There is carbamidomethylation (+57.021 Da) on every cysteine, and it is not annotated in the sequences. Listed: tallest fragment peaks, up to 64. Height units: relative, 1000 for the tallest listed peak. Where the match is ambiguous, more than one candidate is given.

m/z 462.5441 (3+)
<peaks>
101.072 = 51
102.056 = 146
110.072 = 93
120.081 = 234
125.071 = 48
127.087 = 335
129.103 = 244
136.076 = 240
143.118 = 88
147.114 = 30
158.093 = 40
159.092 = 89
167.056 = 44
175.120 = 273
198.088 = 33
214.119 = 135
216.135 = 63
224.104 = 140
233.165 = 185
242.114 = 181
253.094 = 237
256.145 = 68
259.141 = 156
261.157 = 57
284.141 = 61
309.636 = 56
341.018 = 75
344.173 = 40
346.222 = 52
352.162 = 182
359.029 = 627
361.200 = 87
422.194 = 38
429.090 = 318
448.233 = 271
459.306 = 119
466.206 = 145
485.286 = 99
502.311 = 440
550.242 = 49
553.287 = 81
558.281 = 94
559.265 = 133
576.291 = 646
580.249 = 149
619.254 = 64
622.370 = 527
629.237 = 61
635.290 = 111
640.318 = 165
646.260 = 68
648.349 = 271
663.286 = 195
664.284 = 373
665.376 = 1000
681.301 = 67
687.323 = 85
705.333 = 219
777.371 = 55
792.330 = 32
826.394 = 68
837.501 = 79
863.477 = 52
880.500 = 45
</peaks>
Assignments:
y1	175.120
y2	361.200
y3	448.233
y4	576.291
y5	705.333
b2	253.094
b3	352.162
b4	466.206
b5	580.249
b6	681.301
y1-17	158.093
y2-17	344.173
y4-18	558.281
y4-17	559.265
y5-18	687.323
b6-18	663.286
b7-18	792.330
imm Q	101.072
imm E	102.056
imm H	110.072
imm W	159.092
Candidate peptides:
- DHVNNTEQSWR [confident, 99%]
Elemental formula: C57H84N20O21
Mass error: -1.1 ppm
Matched intensity: 31%
Bond coverage: 9 of 10
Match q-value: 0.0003
Species: Enterobacter cloacae

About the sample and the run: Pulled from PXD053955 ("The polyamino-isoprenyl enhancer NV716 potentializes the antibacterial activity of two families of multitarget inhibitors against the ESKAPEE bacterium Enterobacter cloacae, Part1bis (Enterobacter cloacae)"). This sample is of Enterobacter cloacae origin. Recorded for this sample: strain: ATCC 23355; material: cell lysate; extract: streptavidin enrichment of click-labelled proteins. Protease used: trypsin. The measurements were made on Q Exactive Plus. Fragment peaks have been charge-reduced to 1+ wherever their charge could be determined.